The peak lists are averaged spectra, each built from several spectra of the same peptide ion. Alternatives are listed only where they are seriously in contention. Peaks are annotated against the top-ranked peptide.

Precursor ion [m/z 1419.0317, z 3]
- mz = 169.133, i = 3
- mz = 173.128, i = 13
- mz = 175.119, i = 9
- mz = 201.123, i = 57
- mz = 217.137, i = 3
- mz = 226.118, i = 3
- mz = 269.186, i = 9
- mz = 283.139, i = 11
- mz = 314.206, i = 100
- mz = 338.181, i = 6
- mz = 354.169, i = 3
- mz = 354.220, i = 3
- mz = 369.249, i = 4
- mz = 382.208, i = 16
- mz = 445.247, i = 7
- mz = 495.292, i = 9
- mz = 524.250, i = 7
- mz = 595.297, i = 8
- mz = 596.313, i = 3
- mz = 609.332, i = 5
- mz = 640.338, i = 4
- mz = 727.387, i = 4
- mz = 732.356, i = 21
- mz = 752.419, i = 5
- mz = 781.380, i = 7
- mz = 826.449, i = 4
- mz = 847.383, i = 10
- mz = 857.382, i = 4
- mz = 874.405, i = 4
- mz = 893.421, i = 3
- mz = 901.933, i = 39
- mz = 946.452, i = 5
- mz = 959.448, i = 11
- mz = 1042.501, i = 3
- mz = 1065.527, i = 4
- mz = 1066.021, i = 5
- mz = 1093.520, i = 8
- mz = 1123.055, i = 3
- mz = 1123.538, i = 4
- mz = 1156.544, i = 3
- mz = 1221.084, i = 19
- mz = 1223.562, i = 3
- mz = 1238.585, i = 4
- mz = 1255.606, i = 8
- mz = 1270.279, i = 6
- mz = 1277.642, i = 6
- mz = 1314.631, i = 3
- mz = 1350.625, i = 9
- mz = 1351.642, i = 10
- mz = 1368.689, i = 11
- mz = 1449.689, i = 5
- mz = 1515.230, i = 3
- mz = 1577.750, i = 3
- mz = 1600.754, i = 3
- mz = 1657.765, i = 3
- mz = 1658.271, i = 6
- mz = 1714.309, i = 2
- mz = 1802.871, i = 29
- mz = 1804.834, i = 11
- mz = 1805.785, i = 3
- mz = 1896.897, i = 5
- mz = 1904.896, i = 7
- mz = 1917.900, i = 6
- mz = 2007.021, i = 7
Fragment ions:
* 175.12 = y1
* 338.18 = y2
* 595.30 = y4
* 732.36 = y5
* 847.38 = y6
* 946.45 = y7
* 1093.52 = y8
* 1350.63 = y10
* 1449.69 = y11
* 1577.75 = y12
* 1802.87 = y14
* 901.93 = y14 2+
* 1917.90 = y15
* 959.45 = y15 2+
* 1065.53 = y17 2+
* 1221.08 = y20 2+
* 1277.64 = y21 2+
* 1515.23 = y25 2+
* 1314.63 = y35 3+
* 201.12 = b2
* 314.21 = b3
* 445.25 = b4
* 727.39 = b8
* 826.45 = b9
* 893.42 = y14-NH3 2+
* 1896.90 = y34-H2O 2+
* 173.13 = a2
* 226.12 = int. PQ
* 283.14 = int. PGGA
* 382.21 = int. PGGAV
* 495.29 = int. PGGAVI
* 1066.02 = y17 2+ M+1
* 1351.64 = y10 M+1
Sequence: SLLMPGGAVIN[Deamidated]GDFNN[Deamidated]VLPVDLVDPQQVQEFVDHAWYR
Certainty: about even, 50%
Close rivals: SLLMPGGAVIN[Deamidated]GDFN[Deamidated]NVLPVDLVDPQQVQEFVDHAWYR - about even, 45%
These differ only in where the modification sits.

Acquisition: The biological material was derived from Escherichia coli. Fragmentation by HCD.